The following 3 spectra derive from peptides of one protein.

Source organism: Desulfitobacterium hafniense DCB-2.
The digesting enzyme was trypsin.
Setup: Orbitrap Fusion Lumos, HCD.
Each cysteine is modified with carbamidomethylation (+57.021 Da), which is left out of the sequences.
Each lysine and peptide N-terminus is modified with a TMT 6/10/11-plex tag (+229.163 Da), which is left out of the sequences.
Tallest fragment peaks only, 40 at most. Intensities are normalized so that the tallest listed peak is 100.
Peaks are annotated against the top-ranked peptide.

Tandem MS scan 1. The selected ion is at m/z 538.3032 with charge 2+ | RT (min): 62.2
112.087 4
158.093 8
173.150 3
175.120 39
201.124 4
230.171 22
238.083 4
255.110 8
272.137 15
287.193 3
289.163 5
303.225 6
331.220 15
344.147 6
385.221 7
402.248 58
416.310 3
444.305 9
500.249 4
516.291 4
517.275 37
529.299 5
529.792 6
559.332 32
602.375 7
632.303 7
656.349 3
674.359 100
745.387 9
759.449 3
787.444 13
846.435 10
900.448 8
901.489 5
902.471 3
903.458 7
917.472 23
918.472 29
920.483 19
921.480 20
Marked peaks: 175.120 = y1 +R | 289.163 = y2 +N | 402.248 = y3 +L | 517.275 = y4 +D | 632.303 = y5 +D | 745.387 = y6 +I | 331.220 = b1 +T | 444.305 = b2 +I | 559.332 = b3 +D | 674.359 = b4 +D | 787.444 = b5 +L | 901.489 = b6 +N | 158.093 = y1-17 | 272.137 = y2-17 | 385.221 = y3-17 | 500.249 = y4-17 | 656.349 = b4-18 | 303.225 = a1 | 416.310 = a2 | 759.449 = a5 | 529.299 = prec-18^2 | 529.792 = prec-17^2 | 344.147 = internal IDD | 112.087 = Imm-R-17 | 230.171 = intact tag
Leading candidate: TIDDLNR
Posterior probability: 0.99
Alternatives: -

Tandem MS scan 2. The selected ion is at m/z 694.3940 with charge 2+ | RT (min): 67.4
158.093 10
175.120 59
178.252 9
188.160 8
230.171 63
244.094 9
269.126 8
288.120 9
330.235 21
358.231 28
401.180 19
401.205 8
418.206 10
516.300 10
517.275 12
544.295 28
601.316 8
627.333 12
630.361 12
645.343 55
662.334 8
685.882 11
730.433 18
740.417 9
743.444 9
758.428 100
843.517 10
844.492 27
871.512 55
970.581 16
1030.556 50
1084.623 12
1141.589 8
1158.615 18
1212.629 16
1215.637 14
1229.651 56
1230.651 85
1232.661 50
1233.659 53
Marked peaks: 175.120 = y1 +R | 418.206 = y3 +NE | 517.275 = y4 +V | 630.361 = y5 +I | 743.444 = y6 +L | 844.492 = y7 +T | 1030.556 = y9 +GE | 358.231 = b1 +Q | 544.295 = b3 +GE | 645.343 = b4 +T | 758.428 = b5 +L | 871.512 = b6 +I | 970.581 = b7 +V | 1084.623 = b8 +N | 158.093 = y1-17 | 401.180 = y3-17 | 627.333 = b4-18 | 740.417 = b5-18 | 330.235 = a1 | 516.300 = a3 | 730.433 = a5 | 843.517 = a6 | 685.882 = prec-17^2 | 244.094 = internal NE | 288.120 = internal GET | 401.205 = internal GETL | 230.171 = intact tag
Leading candidate: QGETLIVNER
Posterior probability: 0.99
Alternatives: -

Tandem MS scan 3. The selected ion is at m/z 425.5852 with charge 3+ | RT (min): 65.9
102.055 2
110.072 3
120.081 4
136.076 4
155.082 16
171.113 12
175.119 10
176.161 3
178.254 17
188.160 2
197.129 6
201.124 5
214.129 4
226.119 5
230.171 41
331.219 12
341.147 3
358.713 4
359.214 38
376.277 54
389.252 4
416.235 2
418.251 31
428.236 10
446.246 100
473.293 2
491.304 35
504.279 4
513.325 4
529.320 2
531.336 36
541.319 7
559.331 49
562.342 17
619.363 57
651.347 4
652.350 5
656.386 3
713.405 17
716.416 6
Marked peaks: 376.277 = y1 +K | 491.304 = y2 +D | 562.342 = y3 +A | 619.363 = y4 +G | 716.416 = y5 +P | 358.713 = y5^2 | 359.214 = b1 +E | 446.246 = b2 +S | 559.331 = b3 +L | 656.386 = b4 +P | 713.405 = b5 +G | 473.293 = y2-18 | 428.236 = b2-18 | 541.319 = b3-18 | 331.219 = a1 | 418.251 = a2 | 531.336 = a3 | 155.082 = internal PG | 201.124 = internal SL | 226.119 = internal PGA | 341.147 = internal PGAD | 102.055 = Imm-E | 230.171 = intact tag
Leading candidate: ESLPGADK
Posterior probability: 0.99
Alternatives: -

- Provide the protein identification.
  DNA mismatch repair protein MutL (mutL, B8FWE6).

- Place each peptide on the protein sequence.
  TIDDLNR (84-90), QGETLIVNER (249-258), ESLPGADK (347-354).

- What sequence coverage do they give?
  25 of 730 residues (3%).